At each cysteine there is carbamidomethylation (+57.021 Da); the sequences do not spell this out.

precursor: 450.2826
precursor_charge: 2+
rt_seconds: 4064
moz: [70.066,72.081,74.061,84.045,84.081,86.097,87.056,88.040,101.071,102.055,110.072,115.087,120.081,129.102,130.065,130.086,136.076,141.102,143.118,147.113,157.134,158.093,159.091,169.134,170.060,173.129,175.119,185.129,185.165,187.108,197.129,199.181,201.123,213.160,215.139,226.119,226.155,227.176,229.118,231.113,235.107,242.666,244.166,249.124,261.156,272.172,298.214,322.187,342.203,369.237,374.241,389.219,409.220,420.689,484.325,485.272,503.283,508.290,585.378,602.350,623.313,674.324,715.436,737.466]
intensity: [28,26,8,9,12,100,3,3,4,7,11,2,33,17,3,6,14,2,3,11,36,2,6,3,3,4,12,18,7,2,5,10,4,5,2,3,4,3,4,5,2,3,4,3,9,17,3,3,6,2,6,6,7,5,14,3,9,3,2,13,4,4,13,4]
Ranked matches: {"ALLVELNK": 0.99}
Mods: none | Intensity explained: 58% | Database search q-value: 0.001 | Taxon: Homo sapiens | Observed mass: 898.551 Da | Order taken from the database: A1-L2
Fragment ions: {"86.097": "L/I immonium", "157.134": "a2", "72.081": "V immonium", "185.129": "b2", "129.102": "y1-H2O", "715.436": "y6", "602.350": "y5", "84.081": "K-NH3 immonium", "147.113": "y1", "199.181": "internal-LL-CO", "503.283": "y4", "84.045": "E-H2O immonium", "261.156": "y2", "185.165": "internal-LV-CO", "102.055": "E immonium", "130.086": "y1-NH3", "374.241": "y3", "342.203": "internal-LVE", "213.160": "internal-LV", "229.118": "internal-VE", "201.123": "internal-VE-CO", "87.056": "N immonium", "227.176": "internal-LL", "485.272": "y4-H2O", "298.214": "b3"}

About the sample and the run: Organism: Homo sapiens. The digestion used trypsin. The instrument was Q Exactive HF, and the fragmentation method was HCD.